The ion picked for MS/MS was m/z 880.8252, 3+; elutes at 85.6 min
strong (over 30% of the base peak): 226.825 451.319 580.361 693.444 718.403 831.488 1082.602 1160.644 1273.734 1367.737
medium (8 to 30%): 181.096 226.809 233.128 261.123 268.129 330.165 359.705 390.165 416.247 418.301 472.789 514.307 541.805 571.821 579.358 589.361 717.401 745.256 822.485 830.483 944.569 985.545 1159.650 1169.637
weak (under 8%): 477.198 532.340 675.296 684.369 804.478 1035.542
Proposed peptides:
1. (tmtpro)-LNGEIITDLPTSPYELEK(tmtpro) (0.99)
Share of listed intensity explained: 75% | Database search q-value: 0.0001 | Source protein: Adenylosuccinate synthetase (purA, Q6MN06) | Species: Bdellovibrio bacteriovorus
Assignments:
233.128	int. PY-CO
261.123	int. PY
330.165	int. ITD
390.165	int. PYE
418.301	b1
451.319	y1
477.198	int. SPYE
532.340	b2
541.805	y6(2+)
580.361	y2
589.361	b3
675.296	int. PTSPYE
684.369	y9(2+)
693.444	y3
718.403	b4
804.478	y4-H2O
822.485	y4
831.488	b5
944.569	b6
985.545	y5
1082.602	y6
1160.644	b8
1169.637	y7
1273.734	b9
1367.737	y9

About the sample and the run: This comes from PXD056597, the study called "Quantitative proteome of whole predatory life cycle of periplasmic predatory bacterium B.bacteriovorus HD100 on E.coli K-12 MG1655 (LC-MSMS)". Material from Bdellovibrio bacteriovorus HD100 was analysed. Recorded for this sample: strain: HD100 and K-12 MG1655; material: cell pellet; genotype: wild type; medium: Ca/HEPES buffer. The proteins were cleaved with trypsin. Spectra from Orbitrap Fusion Lumos.